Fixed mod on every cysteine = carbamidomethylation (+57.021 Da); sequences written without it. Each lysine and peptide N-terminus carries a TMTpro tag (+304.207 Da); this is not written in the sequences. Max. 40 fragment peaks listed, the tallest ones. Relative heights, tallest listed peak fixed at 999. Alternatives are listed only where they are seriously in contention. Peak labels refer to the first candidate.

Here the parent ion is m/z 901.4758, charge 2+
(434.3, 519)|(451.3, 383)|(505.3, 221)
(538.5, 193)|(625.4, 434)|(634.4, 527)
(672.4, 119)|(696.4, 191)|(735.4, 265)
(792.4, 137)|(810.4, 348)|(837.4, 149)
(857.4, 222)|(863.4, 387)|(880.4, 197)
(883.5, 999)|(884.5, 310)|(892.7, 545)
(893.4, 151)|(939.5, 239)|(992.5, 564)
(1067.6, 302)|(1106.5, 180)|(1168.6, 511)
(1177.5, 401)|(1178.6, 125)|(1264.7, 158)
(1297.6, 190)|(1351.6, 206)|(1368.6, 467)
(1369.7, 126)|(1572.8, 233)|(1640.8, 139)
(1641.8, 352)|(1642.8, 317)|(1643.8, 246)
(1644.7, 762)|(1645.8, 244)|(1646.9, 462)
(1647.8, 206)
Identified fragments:
y1 +K: 451.3
y2 +S: 538.5
y3 +S: 625.4
y4 +A: 696.4
y5 +N: 810.4
y6 +E: 939.5
y8 +GA: 1067.6
y9 +T: 1168.6
y10 +E: 1297.6
y11 +A: 1368.6
b1 +E: 434.3
b2 +A: 505.3
b3 +E: 634.4
b4 +T: 735.4
b5 +G: 792.4
b6 +A: 863.4
b7 +E: 992.5
b8 +N: 1106.5
b9 +A: 1177.5
b10 +S: 1264.7
b11 +S: 1351.6
precursor-H2O++: 892.7
b9 isotope: 1178.6
y11 isotope: 1369.7
Possible identities:
1) EAETGAENASSK: almost certain
Mods: only the fixed ones | Formula: C62[13C]14H126N16[15N]4O29 | Calculated mass: 1800.9351 Da | Precursor error: +1.1 ppm | Intensity explained: 60% | Backbone bonds with an ion: 11 of 11 | Measured neutral mass: 1800.937 Da | Order not shown by the fragments: none

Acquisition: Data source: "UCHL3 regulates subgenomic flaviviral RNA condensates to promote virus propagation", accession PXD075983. The sample derives from Homo sapiens. The study asks which host proteins associate with Zika virus subgenomic flaviviral RNA (sfRNA) during infection. HEK293 cells expressing a BoxB-tagged sfRNA or a control RNA motif together with the BASU biotin ligase were infected with Zika virus or mock-infected, and biotinylated proteins were captured on streptavidin and quantified by isobaric-labelled LC-MS/MS. Biotin-labelled proteins captured on streptavidin magnetic beads, eluted by boiling, digested, TMT labelled, peptides fractionated; LC-MS/MS on Q Exactive Orbitrap. The proteins underwent trypsin digestion. Run on Q Exactive HF, fragmented with CID. Expect fragment mass errors of up to 0.5 m/z.